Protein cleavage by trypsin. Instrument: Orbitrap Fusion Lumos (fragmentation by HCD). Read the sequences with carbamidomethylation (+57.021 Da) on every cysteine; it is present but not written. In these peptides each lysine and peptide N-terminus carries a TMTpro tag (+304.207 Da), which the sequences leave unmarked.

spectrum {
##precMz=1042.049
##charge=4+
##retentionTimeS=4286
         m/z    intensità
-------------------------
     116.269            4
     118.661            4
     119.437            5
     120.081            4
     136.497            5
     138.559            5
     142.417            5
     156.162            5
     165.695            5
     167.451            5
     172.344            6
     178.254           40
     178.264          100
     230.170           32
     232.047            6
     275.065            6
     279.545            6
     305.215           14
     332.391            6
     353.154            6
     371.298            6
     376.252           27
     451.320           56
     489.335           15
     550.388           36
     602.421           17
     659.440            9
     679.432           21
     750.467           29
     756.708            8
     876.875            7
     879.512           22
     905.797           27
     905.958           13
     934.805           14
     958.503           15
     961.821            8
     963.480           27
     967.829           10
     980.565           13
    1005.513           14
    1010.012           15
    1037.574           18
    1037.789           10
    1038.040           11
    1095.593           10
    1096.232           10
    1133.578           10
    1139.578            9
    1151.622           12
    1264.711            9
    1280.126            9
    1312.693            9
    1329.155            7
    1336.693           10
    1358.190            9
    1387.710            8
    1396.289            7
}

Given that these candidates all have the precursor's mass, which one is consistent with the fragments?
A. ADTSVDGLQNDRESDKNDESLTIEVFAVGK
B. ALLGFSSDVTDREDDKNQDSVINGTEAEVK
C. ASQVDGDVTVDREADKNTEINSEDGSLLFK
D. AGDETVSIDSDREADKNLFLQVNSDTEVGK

Option B: ALLGFSSDVTDREDDKNQDSVINGTEAEVK. b and y ions with a match: 2 for A, 22 for B, 2 for C and 3 for D.

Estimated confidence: 0.99
Fragment annotation: 120.081 F immonium; 305.215 tag ion; 376.252 b1; 451.320 y1; 489.335 b2; 550.388 y2; 602.421 b3; 659.440 b4; 679.432 y3; 750.467 y4; 879.512 y5; 905.797 b19+++; 905.958 b14++; 934.805 b20+++; 963.480 b15++; 967.829 b21+++; 980.565 b7; 1005.513 b22+++; 1037.574 y7; 1037.789 p-NH3++++; 1038.040 p-NH3++++ 13C; 1095.593 b8; 1096.232 b25+++; 1151.622 y8; 1264.711 y9; 1358.190 b19++